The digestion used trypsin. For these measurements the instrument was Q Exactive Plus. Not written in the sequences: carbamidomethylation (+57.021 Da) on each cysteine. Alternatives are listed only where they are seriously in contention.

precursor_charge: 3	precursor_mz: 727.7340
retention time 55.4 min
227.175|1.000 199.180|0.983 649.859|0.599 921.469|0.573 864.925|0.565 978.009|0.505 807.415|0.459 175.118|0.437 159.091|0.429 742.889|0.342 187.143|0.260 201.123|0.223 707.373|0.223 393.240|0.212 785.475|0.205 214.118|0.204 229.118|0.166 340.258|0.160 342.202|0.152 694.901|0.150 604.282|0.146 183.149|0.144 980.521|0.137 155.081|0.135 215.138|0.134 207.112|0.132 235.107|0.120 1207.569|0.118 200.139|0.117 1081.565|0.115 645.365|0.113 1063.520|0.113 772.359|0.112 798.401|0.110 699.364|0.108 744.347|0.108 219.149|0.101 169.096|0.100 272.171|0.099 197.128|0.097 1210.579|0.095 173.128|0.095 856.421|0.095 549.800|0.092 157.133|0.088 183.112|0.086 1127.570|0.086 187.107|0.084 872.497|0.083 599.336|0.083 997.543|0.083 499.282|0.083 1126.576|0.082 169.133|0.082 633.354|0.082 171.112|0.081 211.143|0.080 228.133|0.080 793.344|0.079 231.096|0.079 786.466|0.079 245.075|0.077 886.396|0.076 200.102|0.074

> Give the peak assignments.
int(TV-CO)	173.128
y1+	175.118
int(TV-H2O)	183.112
a2+	199.180
int(AQ)	200.102
int(TV)	201.123
b2+	227.175
int(LD)	229.118
int(DE)	245.075
b3+	340.258
int(ILD)	342.202
y7++	393.240
y9++	499.282
y10++	549.800
y11++	599.336
y12++	649.859
y13++	707.373
y14++	742.889
y7+	785.475
y15-H2O++	798.401
y15++	807.415
y16-NH3++	856.421
y16++	864.925
y17++	921.469
y18++	978.009
y9-NH3+	980.521
y9+	997.543
y10-NH3+	1081.565

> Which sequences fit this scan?
IIILDEADTVTPDAQAALRR
Assignment confidence: 99%
Other contenders: n/a